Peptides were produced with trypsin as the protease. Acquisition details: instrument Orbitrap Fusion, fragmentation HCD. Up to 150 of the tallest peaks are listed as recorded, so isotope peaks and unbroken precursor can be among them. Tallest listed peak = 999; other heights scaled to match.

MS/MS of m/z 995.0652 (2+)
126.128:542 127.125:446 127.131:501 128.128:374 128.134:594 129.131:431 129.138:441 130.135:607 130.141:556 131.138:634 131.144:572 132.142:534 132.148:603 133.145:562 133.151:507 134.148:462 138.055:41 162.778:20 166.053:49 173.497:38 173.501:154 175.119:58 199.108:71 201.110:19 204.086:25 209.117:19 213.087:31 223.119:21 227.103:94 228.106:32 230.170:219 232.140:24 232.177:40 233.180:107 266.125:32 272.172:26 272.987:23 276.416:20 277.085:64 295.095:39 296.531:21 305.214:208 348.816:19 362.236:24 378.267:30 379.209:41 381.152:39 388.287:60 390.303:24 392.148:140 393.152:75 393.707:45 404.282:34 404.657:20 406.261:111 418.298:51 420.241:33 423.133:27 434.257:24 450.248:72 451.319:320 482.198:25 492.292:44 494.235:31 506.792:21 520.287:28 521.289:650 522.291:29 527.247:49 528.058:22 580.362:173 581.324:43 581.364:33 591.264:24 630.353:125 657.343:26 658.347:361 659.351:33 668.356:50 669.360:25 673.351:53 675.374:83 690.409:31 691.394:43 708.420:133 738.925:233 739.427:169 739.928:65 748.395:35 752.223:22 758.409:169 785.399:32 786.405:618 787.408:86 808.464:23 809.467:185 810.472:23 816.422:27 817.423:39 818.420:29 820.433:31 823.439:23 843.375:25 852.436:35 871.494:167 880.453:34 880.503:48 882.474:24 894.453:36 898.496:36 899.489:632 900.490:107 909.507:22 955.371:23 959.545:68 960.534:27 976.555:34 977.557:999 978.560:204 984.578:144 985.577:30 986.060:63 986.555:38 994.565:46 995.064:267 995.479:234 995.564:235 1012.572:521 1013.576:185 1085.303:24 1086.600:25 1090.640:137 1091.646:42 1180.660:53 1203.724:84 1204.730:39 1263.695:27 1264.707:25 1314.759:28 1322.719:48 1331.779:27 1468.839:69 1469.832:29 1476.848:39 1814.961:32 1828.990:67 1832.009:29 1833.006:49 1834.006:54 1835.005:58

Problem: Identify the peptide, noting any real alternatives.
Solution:
1) (+304.21)-TDHQLLPATQEK(+304.21) [confident]

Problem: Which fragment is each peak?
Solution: 977.557: y6; 521.289: b2; 131.138: reporter; 899.489: b5; 786.405: b4; 130.135: reporter; 132.148: reporter; 128.134: reporter; 131.144: reporter; 133.145: reporter; 130.141: reporter; 126.128: reporter; 132.142: reporter; 1012.572: b6; 133.151: reporter; 127.131: reporter; 134.148: reporter; 127.125: reporter; 129.138: reporter; 129.131: reporter; 128.128: reporter; 658.347: b3; 451.319: y1; 995.064: p²⁺; 995.564: p²⁺ isotope; 305.214: intact tag; 978.560: y6 isotope; 809.467: y4; 1013.576: b6 isotope; 580.362: y2; 758.409: a4; 871.494: a5; 984.578: a6; 1090.640: y7; 708.420: y3; 630.353: a3; 406.261: b1; 900.490: b5 isotope; 787.408: b4 isotope; 1203.724: y8; 1468.839: y10; 959.545: y6-H2O; 986.060: p-H2O²⁺; 1180.660: b8; 527.247: internal PATQE; 880.503: y5; 492.292: internal HQLL; 691.394: y3-NH3; 1091.646: y7 isotope; 379.209: internal HQL; 1204.730: y8 isotope; 381.152: internal DHQ; 986.555: p-H2O²⁺ isotope; 659.351: b3 isotope; 581.364: y2 isotope; 266.125: internal HQ; 690.409: y3-H2O; 494.235: internal DHQL; 985.577: a6 isotope; 378.267: a1; 522.291: b2 isotope; 1469.832: y10 isotope; 1314.759: y9-NH3; 1331.779: y9; 1263.695: b9-H2O; 960.534: y6-NH3; 1264.707: b9-H2O isotope; 810.472: y4 isotope; 506.792: b6²⁺

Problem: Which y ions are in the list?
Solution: y1, y2, y3, y4, y5, y6, y7, y8, y9 and y10.